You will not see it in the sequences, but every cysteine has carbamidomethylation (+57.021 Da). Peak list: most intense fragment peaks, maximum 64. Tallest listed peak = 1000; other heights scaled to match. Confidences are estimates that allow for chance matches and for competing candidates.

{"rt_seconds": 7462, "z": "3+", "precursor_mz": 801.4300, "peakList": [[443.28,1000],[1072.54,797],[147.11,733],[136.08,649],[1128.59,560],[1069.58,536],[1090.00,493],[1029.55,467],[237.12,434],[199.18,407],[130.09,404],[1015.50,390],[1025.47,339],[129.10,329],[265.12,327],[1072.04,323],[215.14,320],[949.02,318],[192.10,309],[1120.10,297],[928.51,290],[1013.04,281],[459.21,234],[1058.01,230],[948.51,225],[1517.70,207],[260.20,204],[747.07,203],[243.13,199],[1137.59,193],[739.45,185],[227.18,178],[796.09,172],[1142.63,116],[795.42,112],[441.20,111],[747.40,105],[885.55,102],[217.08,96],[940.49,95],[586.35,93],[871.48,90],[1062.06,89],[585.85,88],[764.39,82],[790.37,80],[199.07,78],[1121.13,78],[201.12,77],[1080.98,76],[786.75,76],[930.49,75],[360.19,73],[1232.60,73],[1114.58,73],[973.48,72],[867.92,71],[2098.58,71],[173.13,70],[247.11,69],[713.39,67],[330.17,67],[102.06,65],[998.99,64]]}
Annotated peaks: {"147.11": "y1 +K", "260.20": "y2 +L", "885.55": "y7", "443.28": "y7^2", "585.85": "y10^2 +GID", "948.51": "y16^2", "1013.04": "y17^2 +E", "1069.58": "y18^2 +L", "713.39": "y18^3", "1120.10": "y19^2 +T", "747.07": "y19^3", "265.12": "b2 +YT", "764.39": "b6", "1232.60": "b10", "1015.50": "b17^2", "1072.04": "b18^2 +L", "1128.59": "b19^2 +L", "129.10": "y1-H2O", "130.09": "y1-NH3", "247.11": "b2-H2O", "360.19": "b3-H2O", "237.12": "a2", "795.42": "precursor-H2O^3", "199.18": "LL-CO internal", "215.14": "TL internal", "227.18": "LL internal", "102.06": "imm. E", "136.08": "imm. Y", "586.35": "y10^2 M+1", "949.02": "y16^2 M+1", "1072.54": "b18^2 M+1"}
Best hit: YTLETRPNQEGIDVRQELLK
Confidence: 99%
PTMs: none; Calculated mass: 2401.2601 Da; Cleavages seen: 10 of 19; Taxon: Homo sapiens; Measured neutral mass: 2401.268 Da; Stretches of unproven order: T5-R6, P7-E10, G11-D13, V14-E17
Probable second peptide in the scan: EISEITGGPINETLK, charge 2, m/z 800.93; its peaks: b2 243.13, b3 330.17, b4 459.21, y8 871.48, y9 928.51, y10 1029.55, y11 1142.63

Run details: Sampled organism(s): Homo sapiens. The sample: material: colorectal tissue, microdissected cells (FFPE); clinical group: adenoma. Digested with trypsin. Fragment ions were generated by HCD.